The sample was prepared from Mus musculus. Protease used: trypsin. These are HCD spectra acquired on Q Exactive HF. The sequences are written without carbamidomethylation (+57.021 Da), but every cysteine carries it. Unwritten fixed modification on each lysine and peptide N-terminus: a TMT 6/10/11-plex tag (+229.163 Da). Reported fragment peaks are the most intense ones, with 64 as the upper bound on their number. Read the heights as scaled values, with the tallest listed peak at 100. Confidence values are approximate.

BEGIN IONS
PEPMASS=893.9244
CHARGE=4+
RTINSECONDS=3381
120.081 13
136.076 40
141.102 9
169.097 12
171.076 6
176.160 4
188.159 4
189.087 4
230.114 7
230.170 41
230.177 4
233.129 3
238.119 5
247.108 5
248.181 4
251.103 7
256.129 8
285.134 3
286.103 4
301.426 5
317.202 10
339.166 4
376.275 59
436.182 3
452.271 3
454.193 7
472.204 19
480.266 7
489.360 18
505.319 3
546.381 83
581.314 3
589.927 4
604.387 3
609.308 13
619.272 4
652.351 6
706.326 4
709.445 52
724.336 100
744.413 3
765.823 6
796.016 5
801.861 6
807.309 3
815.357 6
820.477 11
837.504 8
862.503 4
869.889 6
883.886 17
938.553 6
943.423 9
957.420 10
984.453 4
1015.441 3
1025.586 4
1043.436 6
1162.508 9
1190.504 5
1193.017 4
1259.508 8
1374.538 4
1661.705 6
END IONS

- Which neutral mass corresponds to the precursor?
  A neutral mass of 3571.668 Da follows from (m/z − 1.00728) × 4.

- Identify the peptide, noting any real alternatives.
  SYEDPYCDDRVHFPASTDYSTQYGLK (0.99)

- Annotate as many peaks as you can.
  b4+	724.336
y3+	546.381
y1+	376.275
y4+	709.445
tag ion	230.170
Imm-Y	136.076
PASTD internal	472.204
y2+	489.360
b12++	883.886
b3+	609.308
Imm-F	120.081
PA internal	169.097
y5-NH3+	820.477
b1+	317.202
b13++	957.420
PA-CO internal	141.102
y5+	837.504
PAS internal	256.129
b8+	1259.508
TQ internal	230.114
YS internal	251.103
b2+	480.266
b11++	815.357
ST-H2O internal	171.076
y6+	938.553
b10++	765.823
PAS-H2O internal	238.119
b9+	1374.538
b6+	984.453
b18++	1193.017
y7+	1025.586
b4-H2O+	706.326
ST internal	189.087
HF internal	285.134
PYCDDR internal	807.309
a3+	581.314
a2+	452.271

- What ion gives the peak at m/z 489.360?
  m/z 489.360 represents y2+, namely the last 2 residues (LK), charge 1+.

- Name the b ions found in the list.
  b1, b2, b3, b4, b6, b8, b9, b10, b11, b12, b13 and b18.

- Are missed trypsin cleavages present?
  It contains 1, located after R10.

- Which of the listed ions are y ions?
  y1, y2, y3, y4, y5, y6 and y7.